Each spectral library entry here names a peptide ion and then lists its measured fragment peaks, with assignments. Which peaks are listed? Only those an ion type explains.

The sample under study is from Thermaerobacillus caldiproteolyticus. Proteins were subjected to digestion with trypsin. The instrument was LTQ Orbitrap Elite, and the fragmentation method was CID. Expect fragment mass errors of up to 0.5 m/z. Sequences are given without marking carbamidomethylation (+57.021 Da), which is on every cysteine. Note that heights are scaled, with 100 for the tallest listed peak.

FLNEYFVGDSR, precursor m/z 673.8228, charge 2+
(233.2, 19) a2
(244.2, 11) y2-H2O
(261.1, 16) b2
(262.1, 51) y2
(375.3, 13) b3
(377.2, 11) y3
(434.1, 93) y4
(504.2, 28) b4
(533.2, 54) y5
(680.3, 83) y6
(681.3, 22) y6 M+1
(797.3, 15) b6-NH3
(814.4, 15) b6
(843.6, 90) y7
(844.6, 32) y7 M+1
(896.4, 36) b7-NH3
(897.4, 16) b7-NH3 M+1
(913.5, 29) b7
(914.6, 20) b7 M+1
(972.4, 40) y8
(973.4, 11) y8 M+1
(1086.5, 100) y9
(1087.5, 38) y9 M+1
Confidence: 99%

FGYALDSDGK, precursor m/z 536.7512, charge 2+
(205.1, 17) b2
(368.2, 34) b3
(369.2, 8) b3 M+1
(406.3, 19) y4
(411.2, 12) a4
(434.8, 25) y8²⁺
(439.2, 27) b4
(521.3, 61) y5
(522.3, 13) y5 M+1
(524.3, 14) a5
(527.9, 14) precursor-H2O²⁺
(552.3, 12) b5
(634.4, 82) y6
(635.4, 21) y6 M+1
(667.4, 10) b6
(705.4, 100) y7
(706.4, 35) y7 M+1
(868.5, 46) y8
(869.5, 23) b8
(925.6, 18) y9
(926.7, 9) y9 M+1
Confidence: 99%

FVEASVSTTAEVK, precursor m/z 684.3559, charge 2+
(219.1, 15) a2
(247.1, 20) b2
(375.2, 7) y3
(376.1, 14) b3
(446.2, 7) y4
(447.2, 15) b4
(516.3, 9) b5-H2O
(534.2, 10) b5
(547.3, 12) y5
(561.3, 7) y11²⁺
(615.3, 38) b6-H2O
(633.3, 16) b6
(634.3, 6) b6 M+1
(648.4, 23) y6
(675.3, 16) precursor-H2O²⁺
(735.4, 100) y7
(834.5, 34) y8
(835.5, 11) y8 M+1
(921.5, 50) y9
(992.6, 36) y10
(993.6, 13) y10 M+1
(1103.6, 8) y11-H2O
(1121.6, 54) y11
(1122.6, 30) b11
Confidence: 99%

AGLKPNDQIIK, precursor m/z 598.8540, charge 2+
(242.1, 6) b3
(260.1, 5) y2
(469.3, 10) b9²⁺ or y8-H2O²⁺
(478.3, 10) y8²⁺
(501.3, 14) y4
(534.9, 5) y9²⁺
(554.3, 6) y10-H2O²⁺
(563.4, 8) y10²⁺ or b6-H2O
(581.3, 27) b6
(590.1, 16) precursor-H2O²⁺
(696.4, 22) b7
(697.4, 6) b7 M+1
(824.5, 8) b8
(827.4, 100) y7
(828.5, 40) y7 M+1
(937.5, 16) b9
(1050.6, 9) b10
Confidence: 99%

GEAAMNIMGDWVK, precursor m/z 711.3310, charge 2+
(258.0, 8) b3
(432.2, 26) y3 or a5
(460.2, 18) b5
(547.3, 17) y4
(557.2, 27) b6-NH3
(604.3, 78) y5
(605.3, 28) y5 M+1
(670.3, 43) b7-NH3
(671.3, 19) b7-NH3 M+1
(687.4, 32) b7
(688.4, 10) b7 M+1
(702.7, 42) precursor-H2O²⁺
(735.4, 100) y6
(736.4, 41) y6 M+1
(801.4, 31) b8-NH3
(802.4, 15) b8-NH3 M+1
(818.4, 26) b8
(848.4, 37) y7
(849.5, 23) y7 M+1
(962.5, 81) y8
(963.5, 39) y8 M+1
(990.5, 13) b10
(1093.6, 43) y9
(1094.6, 22) y9 M+1
(1164.6, 14) y10
(1165.5, 12) y10 M+1
(1275.7, 23) b12
(1276.7, 10) b12 M+1
Confidence: 99%